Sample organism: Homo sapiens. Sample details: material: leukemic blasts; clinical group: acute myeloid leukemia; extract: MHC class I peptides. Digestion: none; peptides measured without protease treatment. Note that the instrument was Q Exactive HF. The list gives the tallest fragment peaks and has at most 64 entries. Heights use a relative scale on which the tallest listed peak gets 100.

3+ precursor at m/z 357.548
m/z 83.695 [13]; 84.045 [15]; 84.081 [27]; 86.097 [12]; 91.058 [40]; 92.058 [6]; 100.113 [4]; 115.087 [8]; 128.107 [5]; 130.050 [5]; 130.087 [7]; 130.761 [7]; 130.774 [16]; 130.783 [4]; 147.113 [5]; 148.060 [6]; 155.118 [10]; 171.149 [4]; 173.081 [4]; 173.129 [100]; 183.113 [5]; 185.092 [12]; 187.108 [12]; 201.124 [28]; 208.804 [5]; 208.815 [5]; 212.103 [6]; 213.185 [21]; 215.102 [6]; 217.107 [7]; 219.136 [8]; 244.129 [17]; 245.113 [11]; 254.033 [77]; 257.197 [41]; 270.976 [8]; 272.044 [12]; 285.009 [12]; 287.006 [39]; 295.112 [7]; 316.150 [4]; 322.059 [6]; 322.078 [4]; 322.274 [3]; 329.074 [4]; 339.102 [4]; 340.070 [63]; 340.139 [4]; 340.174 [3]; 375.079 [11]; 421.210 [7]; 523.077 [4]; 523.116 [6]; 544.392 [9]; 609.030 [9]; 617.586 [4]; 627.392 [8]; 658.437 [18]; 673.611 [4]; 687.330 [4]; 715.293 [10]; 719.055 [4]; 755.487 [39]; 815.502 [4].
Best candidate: TVDPNKRLK 99%
Molecular formula: C46H83N15O14
Calculated monoisotopic mass: 1069.6244 Da
Backbone bonds with an ion: 5 of 8
Organism: Homo sapiens
Ion assignments: imm K-NH3 (84.08); imm L/I (86.10); y1-NH3 (130.09); y1 (147.11); a2 (173.13); b2-H2O (183.11); b2 (201.12); b3 (316.15); y4 (544.39); y5 (658.44); y6 (755.49)